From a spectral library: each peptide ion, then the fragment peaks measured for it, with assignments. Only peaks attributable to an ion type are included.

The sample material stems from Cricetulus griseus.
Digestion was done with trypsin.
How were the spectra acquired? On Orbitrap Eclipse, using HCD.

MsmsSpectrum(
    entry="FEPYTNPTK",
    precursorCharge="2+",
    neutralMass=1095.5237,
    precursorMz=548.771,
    Mz=[120.081,129.103,130.087,136.076,147.113,233.129,248.161,249.124,261.124,277.119,327.204,345.214,362.172,401.710,410.715,442.232,459.258,476.216,542.296,560.306,573.269,674.317,705.359,723.369,802.411,803.401,820.422,931.454,949.465],
    y=[348,42,17,24,45,116,14,639,61,268,16,133,16,98,999,23,56,79,11,235,10,22,15,215,37,28,958,24,10],
    ion=["immonium F","y1-H2O","y1-NH3","immonium Y","y1","int(PY-CO)","y2","a2","int(PY)","b2","y3-H2O","y3","int(PYT)","y7-H2O++","y7++","y4-NH3","y4","int(PYTN)","y5-H2O","y5","int(PYTNP)","int(PYTNPT)","y6-H2O","y6","y7-H2O","y7-NH3","y7","y8-H2O","y8"]
)
Reliability: 0.99

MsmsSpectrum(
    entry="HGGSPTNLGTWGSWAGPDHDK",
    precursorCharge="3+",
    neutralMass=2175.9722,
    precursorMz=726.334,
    Mz=[159.092,195.088,260.120,262.140,317.141,331.141,339.142,382.689,399.200,402.687,411.200,452.719,461.724,463.213,506.729,519.233,535.241,537.244,545.759,574.270,611.280,619.769,628.280,633.276,650.291,651.286,668.302,707.314,710.825,720.330,736.375,739.339,746.354,764.370,803.380,821.392,904.429,922.440,925.418,1012.451,1051.461,1069.471,1108.518,1165.540,1234.562,1252.572,1255.551,1356.598,1395.609,1413.620],
    y=[906,125,120,81,157,65,162,143,225,78,131,76,120,54,70,98,67,121,176,70,244,65,137,75,94,692,889,64,60,180,70,734,57,302,62,332,365,490,340,345,106,999,78,90,156,169,361,121,74,243],
    ion=["immonium W","b2","b6-H2O++","y2","b7-H2O++","int(WGS)","b4","b8++","y3","b9-NH3++","b9++","b10-H2O++","b10++","y8++","y9++","b6-H2O","y10++","b6","b11-H2O++","b12-H2O++","y5","y11-NH3++","y11++","b7-H2O","y6-H2O","b7","y6","y13++","b14-H2O++","parent-H2O+++","a8","y7","b8-H2O","b8","b9-H2O","b9","b10-H2O","b10","y8","y9","y10-H2O","y10","b11","b12","b13-H2O","b13","y11","y12","y13-H2O","y13"]
)
Reliability: 0.99

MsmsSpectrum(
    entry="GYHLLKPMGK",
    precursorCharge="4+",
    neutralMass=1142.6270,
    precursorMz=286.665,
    Mz=[110.072,129.103,130.086,136.076,147.113,186.124,187.108,193.098,204.135,216.618,308.522,335.175,340.141,358.152,364.235,414.215,432.228,462.279,560.323,673.406],
    y=[464,999,117,520,115,107,39,63,456,155,54,281,44,45,51,360,422,17,77,37],
    ion=["immonium H","y1-H2O","y1-NH3","immonium Y","y1","y2-H2O","y2-NH3","a2","y2","y4++","y8+++","y3","b3-H2O","b3","int(HLL)","y4-H2O","y4","y8++","y5","y6"]
)
Reliability: 0.99

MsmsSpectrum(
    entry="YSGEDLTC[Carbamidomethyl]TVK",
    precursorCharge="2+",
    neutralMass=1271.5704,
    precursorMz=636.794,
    Mz=[129.102,130.086,136.076,147.113,223.108,246.182,251.103,274.104,290.114,410.204,507.260,608.309,721.392,818.403,836.419,965.463,1022.483,1109.514],
    y=[403,122,999,326,552,75,286,92,107,179,139,320,181,129,434,136,825,521],
    ion=["y1-H2O","y1-NH3","immonium Y","y1","a2","y2","b2","int(SGE)","b3-H2O","y7-NH3++","y4","y5","y6","y7-H2O","y7","y8","y9","y10"]
)
Reliability: 0.99

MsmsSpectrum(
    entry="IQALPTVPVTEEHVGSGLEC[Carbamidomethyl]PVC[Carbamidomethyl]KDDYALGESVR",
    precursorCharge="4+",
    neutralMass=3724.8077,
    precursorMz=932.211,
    Mz=[175.119,181.097,199.108,200.103,225.124,242.150,280.166,298.177,313.188,398.277,426.272,547.285,693.323,706.830,804.890,849.454,884.906,894.470,936.430,1001.802,1009.497,1034.824,1035.158,1100.858,1106.510,1124.526,1138.553,1156.040,1224.572,1235.595,1252.619,1404.138,1404.640,1412.651,1502.198,1608.771],
    y=[70,153,101,47,72,451,179,85,999,101,130,50,46,40,64,51,77,78,41,434,59,65,146,544,148,69,45,64,61,39,34,64,132,66,435,54],
    ion=["y1","int(PT-H2O)","int(PT)","int(QA)","b2-NH3","b2","int(PTV-H2O)","int(PTV)","b3","a4","b4","y5","int(PVTEEH)","y12++","y14++","b17-H2O++","y15++","y8","y25+++","y27+++","y9","y28+++","y28+++ isotope","y30+++","y20++","y10","y31+++","y21++","y22++","y11-NH3","y11","y25++","y25++ isotope","y12","y27++","y14"]
)
Reliability: 0.99